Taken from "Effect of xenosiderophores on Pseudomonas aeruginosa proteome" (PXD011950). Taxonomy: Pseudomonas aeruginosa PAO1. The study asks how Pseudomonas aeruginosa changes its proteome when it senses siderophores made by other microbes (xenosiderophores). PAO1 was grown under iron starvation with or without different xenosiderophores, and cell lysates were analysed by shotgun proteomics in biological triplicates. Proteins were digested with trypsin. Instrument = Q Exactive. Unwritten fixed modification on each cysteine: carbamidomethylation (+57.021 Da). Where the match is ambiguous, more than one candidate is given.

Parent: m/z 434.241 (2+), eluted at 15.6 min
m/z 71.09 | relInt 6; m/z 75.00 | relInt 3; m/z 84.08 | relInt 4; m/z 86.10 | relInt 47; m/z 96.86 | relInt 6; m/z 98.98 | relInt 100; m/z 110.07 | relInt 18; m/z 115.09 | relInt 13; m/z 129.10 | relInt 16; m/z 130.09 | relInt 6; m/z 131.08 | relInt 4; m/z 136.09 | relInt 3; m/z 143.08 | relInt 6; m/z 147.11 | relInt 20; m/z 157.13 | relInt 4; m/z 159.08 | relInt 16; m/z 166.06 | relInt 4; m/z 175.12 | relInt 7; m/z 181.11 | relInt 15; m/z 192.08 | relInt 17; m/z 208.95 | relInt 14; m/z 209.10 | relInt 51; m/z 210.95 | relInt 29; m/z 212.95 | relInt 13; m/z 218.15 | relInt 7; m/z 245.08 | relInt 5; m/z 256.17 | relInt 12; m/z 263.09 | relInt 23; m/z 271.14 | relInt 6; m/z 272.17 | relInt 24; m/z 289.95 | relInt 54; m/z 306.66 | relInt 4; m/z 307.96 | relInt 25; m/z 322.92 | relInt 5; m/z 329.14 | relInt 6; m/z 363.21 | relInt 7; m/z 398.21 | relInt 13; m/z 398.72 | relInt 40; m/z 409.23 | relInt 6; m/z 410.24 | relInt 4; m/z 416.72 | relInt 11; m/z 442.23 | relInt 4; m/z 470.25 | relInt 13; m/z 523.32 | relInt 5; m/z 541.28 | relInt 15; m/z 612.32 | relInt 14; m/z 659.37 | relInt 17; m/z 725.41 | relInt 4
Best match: AALAAGHTR (confidence 90%)
Chemical formula: C36H62N14O11
Calculated mass: 866.4722 Da
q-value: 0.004
Protein: Aminotransferase (PA4722, Q9HV76)
Position in protein: 56-64
Species: Pseudomonas aeruginosa
Residues whose order the peaks leave open: G6-T8
Peak identities: 86.10 imm(L/I), 110.07 imm(H), 541.28 y5, 612.32 y6, 115.09 a2, 470.25 y4, 256.17 b3, 363.21 y7^2, 175.12 y1, 143.08 b2, 271.14 y5^2, 725.41 y7, 306.66 y6^2